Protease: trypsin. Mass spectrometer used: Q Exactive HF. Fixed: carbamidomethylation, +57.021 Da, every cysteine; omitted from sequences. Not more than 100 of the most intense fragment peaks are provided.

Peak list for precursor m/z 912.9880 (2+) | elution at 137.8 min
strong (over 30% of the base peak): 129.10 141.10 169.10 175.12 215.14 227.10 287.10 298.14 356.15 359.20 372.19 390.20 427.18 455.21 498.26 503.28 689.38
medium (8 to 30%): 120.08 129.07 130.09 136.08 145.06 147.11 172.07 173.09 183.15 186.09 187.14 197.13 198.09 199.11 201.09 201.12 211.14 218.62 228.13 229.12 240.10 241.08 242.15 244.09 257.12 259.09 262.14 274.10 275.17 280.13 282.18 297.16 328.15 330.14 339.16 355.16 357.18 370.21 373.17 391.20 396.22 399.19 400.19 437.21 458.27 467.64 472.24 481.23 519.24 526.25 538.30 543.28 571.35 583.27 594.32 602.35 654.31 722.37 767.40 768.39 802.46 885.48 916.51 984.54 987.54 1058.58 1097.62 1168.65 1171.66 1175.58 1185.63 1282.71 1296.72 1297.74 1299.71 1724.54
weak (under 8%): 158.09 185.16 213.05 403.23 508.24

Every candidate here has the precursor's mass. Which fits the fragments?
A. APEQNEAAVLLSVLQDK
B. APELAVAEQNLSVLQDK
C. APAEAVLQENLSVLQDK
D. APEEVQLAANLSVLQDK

Answer: D
In terms of matched b and y ions, the counts are 10 for A, 10 for B, 9 for C and 18 for D.

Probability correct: 0.99
Explained peaks: 147.11 [y1]; 262.14 [y2]; 390.20 [y3]; 503.28 [y4]; 602.35 [y5]; 689.38 [y6]; 802.46 [y7]; 916.51 [y8]; 987.54 [y9]; 1058.58 [y10]; 1171.66 [y11]; 1299.71 [y12]; 169.10 [b2]; 298.14 [b3]; 427.18 [b4]; 526.25 [b5]; 654.31 [b6]; 767.40 [b7]; 129.10 [y1-H2O]; 130.09 [y1-NH3]; 372.19 [y3-H2O]; 373.17 [y3-NH3]; 1282.71 [y12-NH3]; 280.13 [b3-H2O]; 508.24 [b5-H2O]; 141.10 [a2]; 399.19 [a4]; 498.26 [a5]; 257.12 [int AAN]; 356.15 [int PEE]; 370.21 [int LAAN]; 455.21 [int PEEV]; 583.27 [int PEEVQ]
Looks chimeric with: GNDLQQALVNAELVPSR [z=2] - 172.07 [b2]; 175.12 [y1]; 287.10 [b3]; 359.20 [y3]; 400.19 [b4]; 458.27 [y4]; 571.35 [y5]; 885.48 [y8]; 1097.62 [y10]; 1296.72 [y12]